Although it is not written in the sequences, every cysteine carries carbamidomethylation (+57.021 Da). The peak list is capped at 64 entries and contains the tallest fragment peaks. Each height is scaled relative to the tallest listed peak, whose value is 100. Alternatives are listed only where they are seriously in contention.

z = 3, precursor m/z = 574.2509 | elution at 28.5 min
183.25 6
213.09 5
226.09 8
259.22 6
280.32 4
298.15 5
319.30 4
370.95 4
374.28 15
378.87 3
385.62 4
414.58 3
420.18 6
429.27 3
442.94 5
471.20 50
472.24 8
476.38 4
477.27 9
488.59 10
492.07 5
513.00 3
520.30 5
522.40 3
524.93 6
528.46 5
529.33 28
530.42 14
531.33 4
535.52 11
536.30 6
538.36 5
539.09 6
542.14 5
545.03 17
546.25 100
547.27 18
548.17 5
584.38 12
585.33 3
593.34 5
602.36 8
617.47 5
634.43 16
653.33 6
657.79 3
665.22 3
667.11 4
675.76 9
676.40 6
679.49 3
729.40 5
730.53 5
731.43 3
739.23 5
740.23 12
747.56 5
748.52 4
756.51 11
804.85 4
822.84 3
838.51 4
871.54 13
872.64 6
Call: NQKFDFGHW[Dioxidation]GHCR
P(correct): 90%
Could also be: -
Modified residues: dioxidation on W9
Error: -0.9 ppm
Intensity explained: 26%
Bond coverage: 7 of 12
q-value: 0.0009
Taxon: Sus scrofa
Measured neutral mass: 1719.731 Da
Stretches of unproven order: N1-Q2, G7-H8, G10-R13
Marked peaks:
226.09  b(2)-NH3
374.28  y(5)++
471.20  y(7)++
529.33  y(4)
545.03  y(8)++
602.36  y(9)++
675.76  y(10)++
740.23  y(11)++

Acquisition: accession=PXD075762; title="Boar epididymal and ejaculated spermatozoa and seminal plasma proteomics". Source organism: Sus scrofa domesticus. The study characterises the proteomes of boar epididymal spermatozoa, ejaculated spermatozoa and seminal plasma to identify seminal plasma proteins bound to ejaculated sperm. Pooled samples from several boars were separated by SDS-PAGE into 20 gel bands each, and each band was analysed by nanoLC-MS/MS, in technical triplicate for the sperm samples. Sample conditions: strain: Pietrain; material: ejaculated spermatozoa; health: mature fertile; fraction: gel band 19; extract: SDS extraction, SDS-PAGE in-gel tryptic digest. Peptides were generated by digestion with trypsin. Instrument = LTQ Orbitrap Velos; fragmentation = CID. MS2 resolution: low (0.5 m/z tolerance).